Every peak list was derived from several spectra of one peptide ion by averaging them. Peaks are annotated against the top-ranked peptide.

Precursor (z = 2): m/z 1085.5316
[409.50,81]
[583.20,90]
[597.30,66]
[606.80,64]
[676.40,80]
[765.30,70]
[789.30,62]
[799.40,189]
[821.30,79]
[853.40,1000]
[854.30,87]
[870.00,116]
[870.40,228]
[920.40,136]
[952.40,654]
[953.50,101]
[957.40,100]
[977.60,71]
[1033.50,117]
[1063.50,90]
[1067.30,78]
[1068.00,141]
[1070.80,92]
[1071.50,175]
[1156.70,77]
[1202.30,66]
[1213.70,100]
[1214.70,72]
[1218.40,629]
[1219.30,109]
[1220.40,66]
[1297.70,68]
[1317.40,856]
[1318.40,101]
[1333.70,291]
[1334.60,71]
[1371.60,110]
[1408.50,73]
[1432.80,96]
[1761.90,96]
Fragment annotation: y7 853.40, y8 952.40, y10 1156.70, y11 1213.70, y13 1371.60, b8 799.40, b9 870.40, b10 957.40, b12 1071.50, b13 1218.40, b18 1761.90, b6-H2O 583.20, y7 iso1 854.30, y8 iso1 953.50, y11 iso1 1214.70, b13 iso1 1219.30
ID: Q[-17.0265]M[+15.9949]GATLVVASGGFVPM[+15.9949]AEYVK
Confidence: 90%
Modifications: cyclisation to pyroglutamate on Q1, oxidation on M2 and oxidation on M16 | Calculated monoisotopic mass: 2169.0486 Da | From protein: Probable phosphoserine phosphatase (SPBC3H7.07c, O74382) | Position in protein: 161-181 | Organism: Schizosaccharomyces pombe | Order not fixed by the main ion series: Q1-V8, P15-E18, Y19-K21

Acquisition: The sample was taken from Schizosaccharomyces pombe. Frag. method: CID. Low-resolution MS/MS; allow 0.5 m/z on fragment masses.